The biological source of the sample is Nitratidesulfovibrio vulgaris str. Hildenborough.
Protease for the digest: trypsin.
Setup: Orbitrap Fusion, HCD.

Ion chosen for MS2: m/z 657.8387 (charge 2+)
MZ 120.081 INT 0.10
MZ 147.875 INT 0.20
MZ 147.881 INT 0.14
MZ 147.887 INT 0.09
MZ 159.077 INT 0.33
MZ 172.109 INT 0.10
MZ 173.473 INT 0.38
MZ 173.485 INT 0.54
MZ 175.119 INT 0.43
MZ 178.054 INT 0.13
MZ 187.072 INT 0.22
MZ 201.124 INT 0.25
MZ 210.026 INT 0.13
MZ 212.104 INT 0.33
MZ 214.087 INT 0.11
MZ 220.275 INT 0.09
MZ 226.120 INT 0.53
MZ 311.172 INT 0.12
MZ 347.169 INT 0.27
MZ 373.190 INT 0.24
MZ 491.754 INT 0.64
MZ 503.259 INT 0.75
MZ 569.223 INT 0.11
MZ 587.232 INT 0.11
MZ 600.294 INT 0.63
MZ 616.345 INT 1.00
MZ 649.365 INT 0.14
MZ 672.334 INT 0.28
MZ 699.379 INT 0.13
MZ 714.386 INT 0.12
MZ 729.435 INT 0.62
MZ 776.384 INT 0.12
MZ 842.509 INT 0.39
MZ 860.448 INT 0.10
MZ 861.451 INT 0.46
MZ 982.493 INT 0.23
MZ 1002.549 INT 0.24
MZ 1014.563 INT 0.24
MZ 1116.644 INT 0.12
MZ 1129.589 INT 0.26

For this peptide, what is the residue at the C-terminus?
R, arginine.

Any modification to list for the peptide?
None.

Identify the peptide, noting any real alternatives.
DANGDLIIGVGDR (very high)

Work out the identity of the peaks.
616.345	y(6)
503.259	y(5)
729.435	y(7)
175.119	y(1)
842.509	y(8)
159.077	a(2)
347.169	y(3)
1014.563	y(10)
187.072	b(2)
569.223	b(6)-17

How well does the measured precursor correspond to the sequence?
The error is +4.0 ppm, given a calculated m/z of 657.8360.

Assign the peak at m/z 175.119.
The ion y(1) gives the peak at m/z 175.119; it corresponds to the last residue (R), charge 1+.